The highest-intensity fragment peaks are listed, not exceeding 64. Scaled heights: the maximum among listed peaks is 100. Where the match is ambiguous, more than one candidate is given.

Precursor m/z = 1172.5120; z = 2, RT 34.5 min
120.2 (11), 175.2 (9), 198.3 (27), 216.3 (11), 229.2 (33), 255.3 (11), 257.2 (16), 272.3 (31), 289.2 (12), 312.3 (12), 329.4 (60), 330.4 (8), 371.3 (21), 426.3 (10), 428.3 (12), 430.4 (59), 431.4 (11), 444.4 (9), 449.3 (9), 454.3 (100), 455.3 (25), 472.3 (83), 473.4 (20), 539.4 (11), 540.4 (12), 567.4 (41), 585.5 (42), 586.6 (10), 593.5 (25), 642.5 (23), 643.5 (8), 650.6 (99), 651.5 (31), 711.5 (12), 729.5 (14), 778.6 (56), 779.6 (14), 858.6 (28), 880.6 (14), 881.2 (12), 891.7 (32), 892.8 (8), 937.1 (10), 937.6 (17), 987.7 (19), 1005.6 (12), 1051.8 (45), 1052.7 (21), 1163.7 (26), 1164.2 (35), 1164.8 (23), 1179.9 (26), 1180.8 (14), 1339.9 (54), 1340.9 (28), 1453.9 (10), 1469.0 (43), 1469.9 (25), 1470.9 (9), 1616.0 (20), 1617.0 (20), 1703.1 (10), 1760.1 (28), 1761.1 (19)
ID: C[+39.9949]INTLGSFEC[+57.0215]QC[+57.0215]LQGYTGPR (confidence 35%); alternatively C[+39.9949]LNTLGSFEC[+57.0215]QC[+57.0215]LQGYTGPR (confidence 35%)
Ions assigned (best match):
120.2 11 Imm-F
175.2 9 none
198.3 27 none
216.3 11 none
229.2 33 a2
255.3 11 y2-NH3
257.2 16 b2
272.3 31 y2
289.2 12 none
312.3 12 y3-NH3
329.4 60 y3
330.4 8 none
371.3 21 b3
426.3 10 none
428.3 12 none
430.4 59 y4
431.4 11 y4 isotope
444.4 9 a4
449.3 9 none
454.3 100 b4-H2O
455.3 25 none
472.3 83 b4
473.4 20 b4 isotope
539.4 11 none
540.4 12 none
567.4 41 b5-H2O
585.5 42 b5
586.6 10 b5 isotope
593.5 25 y5
642.5 23 b6
643.5 8 b6 isotope
650.6 99 y6
651.5 31 y6 isotope
711.5 12 b7-H2O
729.5 14 b7
778.6 56 y7
779.6 14 y7 isotope
858.6 28 b8-H2O
880.6 14 y15++
881.2 12 none
891.7 32 y8
892.8 8 y8 isotope
937.1 10 y16++
937.6 17 none
987.7 19 b9-H2O or y17++
1005.6 12 b9
1051.8 45 y9
1052.7 21 y9 isotope
1163.7 26 parent-H2O++
1164.2 35 none
1164.8 23 none
1179.9 26 y10
1180.8 14 y10 isotope
1339.9 54 y11
1340.9 28 y11 isotope
1453.9 10 none
1469.0 43 y12
1469.9 25 y12 isotope
1470.9 9 none
1616.0 20 y13
1617.0 20 y13 isotope
1703.1 10 none
1760.1 28 none
1761.1 19 none

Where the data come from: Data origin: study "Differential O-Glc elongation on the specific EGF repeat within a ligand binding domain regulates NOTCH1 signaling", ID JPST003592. The study covers Homo sapiens and Mus musculus. Enzymatic digestion was performed using trypsin. Fragmentation was carried out by HCD, with Orbitrap Fusion as the instrument. Fragment masses are of low resolution, good to about 0.5 m/z.